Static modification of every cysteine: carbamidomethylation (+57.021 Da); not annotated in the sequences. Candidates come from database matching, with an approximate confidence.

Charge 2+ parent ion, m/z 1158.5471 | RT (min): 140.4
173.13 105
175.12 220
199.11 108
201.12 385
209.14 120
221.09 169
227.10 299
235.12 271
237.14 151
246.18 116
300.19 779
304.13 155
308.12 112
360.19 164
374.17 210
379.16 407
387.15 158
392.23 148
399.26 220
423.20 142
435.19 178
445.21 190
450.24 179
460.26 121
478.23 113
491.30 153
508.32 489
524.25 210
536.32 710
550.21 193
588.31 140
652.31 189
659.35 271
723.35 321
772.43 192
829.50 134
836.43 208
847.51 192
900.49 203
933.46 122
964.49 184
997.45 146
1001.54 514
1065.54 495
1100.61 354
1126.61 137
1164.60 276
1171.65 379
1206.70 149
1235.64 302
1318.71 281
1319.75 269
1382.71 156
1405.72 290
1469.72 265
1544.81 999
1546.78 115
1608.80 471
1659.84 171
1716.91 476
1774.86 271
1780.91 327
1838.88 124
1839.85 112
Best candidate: ASYGVDDPEFAVTQLAQTTM(ox)R - 99%
Modified residues: oxidation on M20
Elemental formula: C99H154N26O36S
Calculated monoisotopic mass: 2315.0740 Da
Precursor error: +2.4 ppm
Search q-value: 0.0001
Protein match: Stomatin-like protein stl-1 (stl-1, H2FLJ1)
Position in protein: 115-135
Taxon: Caenorhabditis elegans
What each peak is:
  175.12 y1
  304.13 b3-H2O
  308.12 SYG internal
  374.17 PEF internal
  379.16 b4
  387.15 GVDD internal
  423.20 y3
  435.19 YGVD internal
  445.21 PEFA internal
  450.24 a5
  478.23 b5
  524.25 y4
  588.31 y5-CH4SO
  652.31 y5
  659.35 y6-CH4SO
  723.35 y6
  772.43 y7-CH4SO
  836.43 y7
  900.49 y8-CH4SO
  964.49 y8
  1001.54 y9-CH4SO
  1065.54 y9
  1100.61 y10-CH4SO
  1164.60 y10
  1171.65 y11-CH4SO
  1235.64 y11
  1318.71 y12-CH4SO
  1382.71 y12
  1544.81 y14-CH4SO
  1608.80 y14
  1659.84 y15-CH4SO
  1774.86 y16-CH4SO
  1838.88 y16

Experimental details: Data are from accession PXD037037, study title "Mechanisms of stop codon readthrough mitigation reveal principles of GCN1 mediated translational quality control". Species in the dataset: Caenorhabditis elegans and Homo sapiens. The peptides come from proteins digested with trypsin. These are HCD spectra acquired on Q Exactive HF.